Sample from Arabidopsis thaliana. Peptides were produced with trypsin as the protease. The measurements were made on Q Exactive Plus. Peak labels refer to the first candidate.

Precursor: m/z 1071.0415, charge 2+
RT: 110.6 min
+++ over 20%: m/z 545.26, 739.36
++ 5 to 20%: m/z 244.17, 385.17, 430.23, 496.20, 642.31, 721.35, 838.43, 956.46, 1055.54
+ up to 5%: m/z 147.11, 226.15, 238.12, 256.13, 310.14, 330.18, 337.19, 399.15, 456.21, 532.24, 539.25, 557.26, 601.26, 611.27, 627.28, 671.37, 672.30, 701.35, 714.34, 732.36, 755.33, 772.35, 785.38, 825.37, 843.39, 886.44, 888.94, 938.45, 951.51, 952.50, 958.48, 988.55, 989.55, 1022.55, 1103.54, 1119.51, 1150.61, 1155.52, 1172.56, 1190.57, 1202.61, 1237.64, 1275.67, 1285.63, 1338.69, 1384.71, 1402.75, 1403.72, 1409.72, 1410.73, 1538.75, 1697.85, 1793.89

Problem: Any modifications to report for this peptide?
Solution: Yes, the peptide carries deamidation on N17.

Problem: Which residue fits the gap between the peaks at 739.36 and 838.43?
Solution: The gap is 99.07, which matches valine (V), residue mass 99.07.

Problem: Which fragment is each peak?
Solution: {"147.11": "y1 +K", "244.17": "y2 +P", "430.23": "y4 +GE", "545.26": "y5 +N[+0.9840]", "642.31": "y6 +P", "739.36": "y7 +P", "838.43": "y8 +V", "951.51": "y9 +I", "1022.55": "y10 +A", "1150.61": "y11 +Q", "1237.64": "y12 +S", "1338.69": "y13 +T", "1409.72": "y14 +A", "1538.75": "y15 +E", "1793.89": "y18 +PSA", "732.36": "b7", "1119.51": "b11", "1190.57": "b12 +A", "226.15": "y2-H2O", "721.35": "y7-H2O", "888.94": "y18-NH3++", "330.18": "b3-H2O", "714.34": "b7-H2O", "785.38": "b8-H2O", "886.44": "b9-H2O", "1172.56": "b12-H2O", "1285.63": "b13-H2O", "1384.71": "b14-H2O", "238.12": "internal PSA-H2O", "256.13": "internal PSA", "310.14": "internal PPN[+0.9840]", "385.17": "internal PSAE", "399.15": "internal PN[+0.9840]GE", "456.21": "internal PSAEA", "496.20": "internal PPN[+0.9840]GE", "557.26": "internal PSAEAT", "1410.73": "y14 13C"}

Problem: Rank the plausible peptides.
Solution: LSFPSAEATSQAIVPPN[+0.9840]GEPK (secure)